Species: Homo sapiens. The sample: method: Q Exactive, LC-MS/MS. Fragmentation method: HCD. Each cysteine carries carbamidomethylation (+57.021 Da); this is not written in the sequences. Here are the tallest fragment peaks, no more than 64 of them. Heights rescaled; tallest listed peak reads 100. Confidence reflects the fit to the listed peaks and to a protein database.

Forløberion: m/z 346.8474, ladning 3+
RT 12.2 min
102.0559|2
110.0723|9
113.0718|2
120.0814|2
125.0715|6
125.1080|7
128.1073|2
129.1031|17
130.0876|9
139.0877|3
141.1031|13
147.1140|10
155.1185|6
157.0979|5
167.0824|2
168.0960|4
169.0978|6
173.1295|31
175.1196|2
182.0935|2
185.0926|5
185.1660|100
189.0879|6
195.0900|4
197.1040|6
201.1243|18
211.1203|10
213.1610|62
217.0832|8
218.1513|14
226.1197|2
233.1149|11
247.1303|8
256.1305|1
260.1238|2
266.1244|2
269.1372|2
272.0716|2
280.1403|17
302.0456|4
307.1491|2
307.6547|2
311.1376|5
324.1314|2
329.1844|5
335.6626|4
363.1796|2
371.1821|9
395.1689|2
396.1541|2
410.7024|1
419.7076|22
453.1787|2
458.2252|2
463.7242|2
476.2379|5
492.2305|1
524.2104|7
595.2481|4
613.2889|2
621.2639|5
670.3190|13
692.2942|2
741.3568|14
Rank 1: LSPAGHEEAK (very high, 99%)
Mods: none
Chemical formula: C44H71N13O16
Matched intensity: 42%
Annotation:
147.1140	y1
218.1513	y2
476.2379	y4
307.1491	y5++
670.3190	y6
335.6626	y6++
741.3568	y7
371.1821	y7++
419.7076	y8++
280.1403	y8+++
201.1243	b2
129.1031	y1-H2O
130.0876	y1-NH3
329.1844	y3-H2O
458.2252	y4-H2O
410.7024	y8-H2O++
173.1295	a2
226.1197	internal PAG
256.1305	internal SPA
266.1244	internal AGH
324.1314	internal GHE
363.1796	internal PAGH
395.1689	internal AGHE
396.1541	internal HEE
453.1787	internal GHEE
621.2639	internal PAGHEE
102.0559	imm(E)
110.0723	imm(H)